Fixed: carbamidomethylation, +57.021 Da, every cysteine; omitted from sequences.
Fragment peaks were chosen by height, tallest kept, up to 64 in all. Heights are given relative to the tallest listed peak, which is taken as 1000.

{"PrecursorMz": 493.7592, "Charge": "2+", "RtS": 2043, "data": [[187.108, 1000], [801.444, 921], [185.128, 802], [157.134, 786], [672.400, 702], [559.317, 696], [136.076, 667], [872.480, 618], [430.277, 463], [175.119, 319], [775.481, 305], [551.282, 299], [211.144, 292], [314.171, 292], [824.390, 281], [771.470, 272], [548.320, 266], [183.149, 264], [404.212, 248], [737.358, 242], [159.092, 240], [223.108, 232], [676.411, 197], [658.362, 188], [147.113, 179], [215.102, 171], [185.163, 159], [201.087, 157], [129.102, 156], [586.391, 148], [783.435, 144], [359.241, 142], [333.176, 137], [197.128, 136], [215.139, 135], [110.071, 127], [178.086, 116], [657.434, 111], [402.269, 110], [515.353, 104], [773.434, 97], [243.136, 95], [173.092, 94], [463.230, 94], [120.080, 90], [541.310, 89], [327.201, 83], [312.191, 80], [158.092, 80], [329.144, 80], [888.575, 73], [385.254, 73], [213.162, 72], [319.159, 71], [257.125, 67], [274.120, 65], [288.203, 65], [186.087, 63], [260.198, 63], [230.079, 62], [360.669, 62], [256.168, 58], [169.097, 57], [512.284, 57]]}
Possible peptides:
#1 N(deam)GGVCIPIR [65%]
Neutral mass: 985.504 Da
Annotated peaks:
175.12	y1
288.20	y2
385.25	y3
658.36	y5
230.08	b3
329.14	b4
158.09	y1-NH3

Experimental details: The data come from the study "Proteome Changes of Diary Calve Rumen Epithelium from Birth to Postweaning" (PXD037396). The sample analysed here came from Bos taurus. Sample details: strain: Holstein; material: rumen epithelium. Proteolysis was carried out with trypsin. These are HCD spectra acquired on Q Exactive HF.